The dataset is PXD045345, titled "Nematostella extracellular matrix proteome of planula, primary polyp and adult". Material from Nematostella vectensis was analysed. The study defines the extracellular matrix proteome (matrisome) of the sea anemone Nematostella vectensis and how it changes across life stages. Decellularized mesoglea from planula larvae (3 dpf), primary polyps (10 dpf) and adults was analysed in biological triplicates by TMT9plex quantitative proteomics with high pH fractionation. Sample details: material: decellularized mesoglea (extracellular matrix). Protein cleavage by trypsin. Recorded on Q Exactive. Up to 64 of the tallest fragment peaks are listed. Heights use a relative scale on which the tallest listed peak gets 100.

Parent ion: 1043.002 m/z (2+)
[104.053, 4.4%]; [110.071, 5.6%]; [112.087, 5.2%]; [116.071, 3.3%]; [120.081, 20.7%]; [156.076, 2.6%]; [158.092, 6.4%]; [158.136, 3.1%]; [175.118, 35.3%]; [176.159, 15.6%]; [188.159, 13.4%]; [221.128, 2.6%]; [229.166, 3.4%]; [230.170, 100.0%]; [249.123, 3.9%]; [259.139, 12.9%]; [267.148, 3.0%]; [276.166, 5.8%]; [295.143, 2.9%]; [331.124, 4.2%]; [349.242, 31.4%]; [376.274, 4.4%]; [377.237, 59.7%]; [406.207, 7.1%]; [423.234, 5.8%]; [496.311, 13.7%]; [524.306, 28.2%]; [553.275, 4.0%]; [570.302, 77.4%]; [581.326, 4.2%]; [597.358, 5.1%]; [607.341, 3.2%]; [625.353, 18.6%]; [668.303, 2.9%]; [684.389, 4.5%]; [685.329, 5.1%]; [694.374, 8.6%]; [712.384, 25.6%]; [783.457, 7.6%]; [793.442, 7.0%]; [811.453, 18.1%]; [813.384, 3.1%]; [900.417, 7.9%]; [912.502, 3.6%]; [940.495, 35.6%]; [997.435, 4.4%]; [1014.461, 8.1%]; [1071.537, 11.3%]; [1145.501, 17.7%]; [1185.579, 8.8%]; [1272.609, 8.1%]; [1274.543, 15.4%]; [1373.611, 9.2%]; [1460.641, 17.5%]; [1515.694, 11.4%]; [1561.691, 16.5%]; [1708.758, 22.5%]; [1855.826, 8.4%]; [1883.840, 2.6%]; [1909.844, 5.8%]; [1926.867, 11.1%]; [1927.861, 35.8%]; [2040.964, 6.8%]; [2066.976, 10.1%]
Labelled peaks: 104.05 imm. M, 112.09 imm. R-NH3, 120.08 imm. F, 158.09 y1-NH3, 175.12 y1, 221.13 int FT-CO, 230.17 intact tag, 249.12 int FT, 259.14 y2-NH3, 267.15 int FF-CO, 276.17 y2, 295.14 int FF, 331.12 int SQD, 349.24 a1, 377.24 b1, 406.21 y3-NH3, 423.23 y3, 496.31 a2, 524.31 b2, 553.28 y4-NH3, 570.30 y4, 597.36 a3, 607.34 b3-H2O, 625.35 b3, 668.30 y5-NH3, 684.39 a4, 685.33 y5, 694.37 b4-H2O, 712.38 b4, 783.46 a5, 793.44 b5-H2O, 811.45 b5, 813.38 y6, 900.42 y7, 912.50 a6, 940.50 b6, 997.44 y8-NH3, 1014.46 y8, 1071.54 b7, 1145.50 y9, 1185.58 b8, 1272.61 b9, 1274.54 y10, 1373.61 y11, 1460.64 y12, 1515.69 b11, 1561.69 y13, 1708.76 y14
Peptide call: [+229.1629]-FFTSVEMNSQDFFTR, 99%
Modifications: a TMT 6/10/11-plex tag on the N-terminus; Chemical formula: C92[13C]4H138N21[15N]O28S; Calculated mass: 2083.9876 Da; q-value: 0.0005; Protein match: AP-2 complex subunit alpha (NEMVEDRAFT_v1g236331, A7RH33); Observed mass: 2083.989 Da; Order taken from the database: none